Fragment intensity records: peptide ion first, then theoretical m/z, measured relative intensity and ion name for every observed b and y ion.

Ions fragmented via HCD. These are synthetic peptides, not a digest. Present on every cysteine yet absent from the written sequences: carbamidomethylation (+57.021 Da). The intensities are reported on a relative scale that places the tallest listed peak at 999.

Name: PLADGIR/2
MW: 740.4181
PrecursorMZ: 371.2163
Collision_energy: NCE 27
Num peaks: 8
175.119 70 y1
211.144 223 b2
282.181 35 b3
345.224 324 y3
397.208 27 b4
460.251 126 y4
531.289 999 y5
644.373 682 y6

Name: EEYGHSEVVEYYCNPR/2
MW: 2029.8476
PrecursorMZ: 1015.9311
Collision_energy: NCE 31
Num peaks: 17
272.172 280 y2
546.245 290 y4
616.236 346 b5
703.268 116 b6
709.309 384 y5
776.846 434 y12++
805.357 149 y13++
832.311 400 b7
872.372 538 y6
886.888 366 y14++
931.379 404 b8
1001.415 988 y7
1030.448 132 b9
1100.483 999 y8
1199.551 462 y9
1328.594 541 y10
1415.626 969 y11

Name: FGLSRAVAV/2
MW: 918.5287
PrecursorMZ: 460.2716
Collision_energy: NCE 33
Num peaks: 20
118.086 640 y1
189.123 605 y2
205.097 424 b2
281.161 36 b5++
288.192 8 y3
316.679 74 b6++
318.181 24 b3
358.227 8 y7++
359.229 7 y4
366.214 25 b7++
401.732 8 b8++
405.213 7 b4
515.330 71 y5
561.314 130 b5
602.362 544 y6
632.352 260 b6
715.446 406 y7
731.420 311 b7
772.468 999 y8
802.457 240 b8